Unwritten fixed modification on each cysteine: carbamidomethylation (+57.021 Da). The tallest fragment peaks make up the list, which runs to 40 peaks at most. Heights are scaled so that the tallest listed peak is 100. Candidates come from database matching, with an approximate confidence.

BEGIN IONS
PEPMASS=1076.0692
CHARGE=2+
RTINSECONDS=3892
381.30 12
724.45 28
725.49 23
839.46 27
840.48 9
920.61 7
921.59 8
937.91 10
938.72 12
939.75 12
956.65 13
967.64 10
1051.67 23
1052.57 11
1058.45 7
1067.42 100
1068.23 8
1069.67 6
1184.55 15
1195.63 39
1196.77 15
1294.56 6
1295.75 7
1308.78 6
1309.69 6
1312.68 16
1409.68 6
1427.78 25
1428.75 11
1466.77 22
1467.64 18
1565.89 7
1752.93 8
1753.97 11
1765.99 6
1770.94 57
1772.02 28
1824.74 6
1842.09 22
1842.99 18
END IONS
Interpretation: VNTASIVGTLIDQDPFVAYK 99%
PTMs: none
Molecular formula: C98H155N23O31
Monoisotopic mass: 2150.1259 Da
Error: -1.0 ppm
Intensity explained: 85%
Backbone bonds with an ion: 11 of 19
Residues whose order the peaks leave open: V1-A4, S5-I6, G8-T9, P15-V17, Y19-K20
Peaks accounted for: y3 at 381.30, y6 or b8-H2O at 724.45, y7 at 839.46, y7 isotope at 840.48, b10 at 956.65, y8 at 967.64, b11-H2O at 1051.67, b11-H2O isotope at 1052.57, precursor-H2O²⁺ at 1067.42, b11 at 1069.67, b12 at 1184.55, y10 at 1195.63, y10 isotope at 1196.77, b13-NH3 at 1295.75, y11 at 1308.78, y11 isotope at 1309.69, b13 at 1312.68, b14 at 1427.78, b14 isotope at 1428.75, y13 at 1466.77, y13 isotope at 1467.64, y14 at 1565.89, b17-H2O at 1752.93, b17-NH3 at 1753.97, y16 at 1765.99, b17 at 1770.94, b17 isotope at 1772.02, b18 at 1842.09, b18 isotope at 1842.99

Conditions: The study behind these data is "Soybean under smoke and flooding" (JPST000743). Sample conditions: organism: Glycine max. Proteolytic enzyme: trypsin. Instrument of acquisition: LTQ Orbitrap. Expect fragment mass errors of up to 0.5 m/z.